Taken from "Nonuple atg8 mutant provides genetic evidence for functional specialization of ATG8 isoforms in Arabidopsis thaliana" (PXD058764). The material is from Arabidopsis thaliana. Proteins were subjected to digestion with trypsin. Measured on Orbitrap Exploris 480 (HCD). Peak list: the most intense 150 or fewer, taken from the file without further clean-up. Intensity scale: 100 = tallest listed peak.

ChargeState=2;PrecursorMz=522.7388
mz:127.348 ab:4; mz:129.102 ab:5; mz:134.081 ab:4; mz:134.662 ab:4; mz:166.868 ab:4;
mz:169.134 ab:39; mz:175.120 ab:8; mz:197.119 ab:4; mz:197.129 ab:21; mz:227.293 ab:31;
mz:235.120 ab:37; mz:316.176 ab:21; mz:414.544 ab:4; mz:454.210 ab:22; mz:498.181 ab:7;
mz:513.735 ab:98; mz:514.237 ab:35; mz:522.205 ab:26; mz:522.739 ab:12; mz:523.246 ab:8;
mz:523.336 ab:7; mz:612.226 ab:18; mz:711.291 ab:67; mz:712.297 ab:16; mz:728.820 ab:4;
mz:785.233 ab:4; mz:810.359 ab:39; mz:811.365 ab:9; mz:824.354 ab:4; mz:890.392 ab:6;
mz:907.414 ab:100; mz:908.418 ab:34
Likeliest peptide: HPVVNSSC(+45.99)R
Confidence: confident
Mods: methylthio (MMTS) blocking on C8 | Molecular formula: C41H69N15O13S2 | Monoisotopic mass: 1043.4641 Da | Mass error: -1.0 ppm | Backbone bonds with an ion: 6 of 8 | Measured neutral mass: 1043.463 Da | Order not shown by the fragments: S6-C8
Interpreted peaks:
y(1)	175.120
y(4)	498.181
y(5)	612.226
y(6)	711.291
y(7)	810.359
y(8)	907.414
y(8)²⁺	454.210
b(2)	235.120
y(8)-NH3	890.392
b(3)-H2O	316.176
precursor-H2O²⁺	513.735
precursor²⁺	522.739
internal-PV-CO	169.134
internal-PV	197.129
precursor-H2O²⁺ iso1	514.237
precursor²⁺ iso1	523.246
y(6) iso1	712.297
y(7) iso1	811.365
y(8) iso1	908.418